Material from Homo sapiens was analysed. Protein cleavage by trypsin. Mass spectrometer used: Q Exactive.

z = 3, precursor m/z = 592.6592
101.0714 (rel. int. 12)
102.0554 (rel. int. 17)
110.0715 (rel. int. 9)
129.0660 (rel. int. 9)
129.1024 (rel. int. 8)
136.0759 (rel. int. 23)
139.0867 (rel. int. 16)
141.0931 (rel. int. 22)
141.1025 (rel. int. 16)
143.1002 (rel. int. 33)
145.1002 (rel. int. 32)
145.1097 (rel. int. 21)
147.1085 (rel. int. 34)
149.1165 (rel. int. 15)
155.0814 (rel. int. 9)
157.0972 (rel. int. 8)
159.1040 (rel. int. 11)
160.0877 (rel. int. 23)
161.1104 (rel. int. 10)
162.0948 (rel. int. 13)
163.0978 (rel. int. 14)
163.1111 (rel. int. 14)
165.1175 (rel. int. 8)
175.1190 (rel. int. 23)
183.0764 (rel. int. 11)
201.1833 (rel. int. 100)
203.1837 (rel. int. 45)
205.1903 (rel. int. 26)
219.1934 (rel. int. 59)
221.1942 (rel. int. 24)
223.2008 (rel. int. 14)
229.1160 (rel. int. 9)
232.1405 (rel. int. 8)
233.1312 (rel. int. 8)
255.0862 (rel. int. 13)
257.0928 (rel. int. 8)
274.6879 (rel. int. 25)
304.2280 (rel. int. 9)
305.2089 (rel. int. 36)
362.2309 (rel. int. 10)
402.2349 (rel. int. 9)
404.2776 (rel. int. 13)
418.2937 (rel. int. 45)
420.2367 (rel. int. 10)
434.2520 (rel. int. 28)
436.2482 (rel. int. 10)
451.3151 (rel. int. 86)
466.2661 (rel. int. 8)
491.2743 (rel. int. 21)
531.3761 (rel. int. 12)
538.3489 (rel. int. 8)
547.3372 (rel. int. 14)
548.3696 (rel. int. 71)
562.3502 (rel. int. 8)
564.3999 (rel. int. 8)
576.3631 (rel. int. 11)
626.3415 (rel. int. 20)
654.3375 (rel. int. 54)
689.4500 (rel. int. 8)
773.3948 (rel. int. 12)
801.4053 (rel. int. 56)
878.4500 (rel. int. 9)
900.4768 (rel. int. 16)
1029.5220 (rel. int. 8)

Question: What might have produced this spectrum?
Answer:
1) [+304.2054]-Q[+0.9840]GYFVEAQPK[+304.2054] [99%]

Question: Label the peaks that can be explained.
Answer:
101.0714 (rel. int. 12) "imm Q"
102.0554 (rel. int. 17) "imm E"
110.0715 (rel. int. 9) "unknown"
129.0660 (rel. int. 9) "unknown"
129.1024 (rel. int. 8) "unknown"
136.0759 (rel. int. 23) "imm Y"
139.0867 (rel. int. 16) "unknown"
141.0931 (rel. int. 22) "unknown"
141.1025 (rel. int. 16) "unknown"
143.1002 (rel. int. 33) "unknown"
145.1002 (rel. int. 32) "unknown"
145.1097 (rel. int. 21) "unknown"
147.1085 (rel. int. 34) "unknown"
149.1165 (rel. int. 15) "unknown"
155.0814 (rel. int. 9) "unknown"
157.0972 (rel. int. 8) "unknown"
159.1040 (rel. int. 11) "unknown"
160.0877 (rel. int. 23) "unknown"
161.1104 (rel. int. 10) "unknown"
162.0948 (rel. int. 13) "unknown"
163.0978 (rel. int. 14) "unknown"
163.1111 (rel. int. 14) "unknown"
165.1175 (rel. int. 8) "unknown"
175.1190 (rel. int. 23) "unknown"
183.0764 (rel. int. 11) "unknown"
201.1833 (rel. int. 100) "unknown"
203.1837 (rel. int. 45) "unknown"
205.1903 (rel. int. 26) "unknown"
219.1934 (rel. int. 59) "unknown"
221.1942 (rel. int. 24) "unknown"
223.2008 (rel. int. 14) "unknown"
229.1160 (rel. int. 9) "unknown"
232.1405 (rel. int. 8) "unknown"
233.1312 (rel. int. 8) "unknown"
255.0862 (rel. int. 13) "unknown"
257.0928 (rel. int. 8) "unknown"
274.6879 (rel. int. 25) "y(2)++"
304.2280 (rel. int. 9) "unknown"
305.2089 (rel. int. 36) "tag ion"
362.2309 (rel. int. 10) "unknown"
402.2349 (rel. int. 9) "unknown"
404.2776 (rel. int. 13) "unknown"
418.2937 (rel. int. 45) "unknown"
420.2367 (rel. int. 10) "unknown"
434.2520 (rel. int. 28) "b(1)"
436.2482 (rel. int. 10) "unknown"
451.3151 (rel. int. 86) "y(1)"
466.2661 (rel. int. 8) "unknown"
491.2743 (rel. int. 21) "b(2)"
531.3761 (rel. int. 12) "unknown"
538.3489 (rel. int. 8) "unknown"
547.3372 (rel. int. 14) "unknown"
548.3696 (rel. int. 71) "y(2)"
562.3502 (rel. int. 8) "unknown"
564.3999 (rel. int. 8) "unknown"
576.3631 (rel. int. 11) "unknown"
626.3415 (rel. int. 20) "a(3)"
654.3375 (rel. int. 54) "b(3)"
689.4500 (rel. int. 8) "unknown"
773.3948 (rel. int. 12) "unknown"
801.4053 (rel. int. 56) "b(4)"
878.4500 (rel. int. 9) "unknown"
900.4768 (rel. int. 16) "b(5)"
1029.5220 (rel. int. 8) "b(6)"

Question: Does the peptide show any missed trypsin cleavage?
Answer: Missed sites: 0.

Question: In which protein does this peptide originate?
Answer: Serum amyloid P-component (APCS, P02743), residues 140 to 149.

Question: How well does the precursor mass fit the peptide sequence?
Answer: Error -8.9 ppm vs. calculated m/z 592.6644.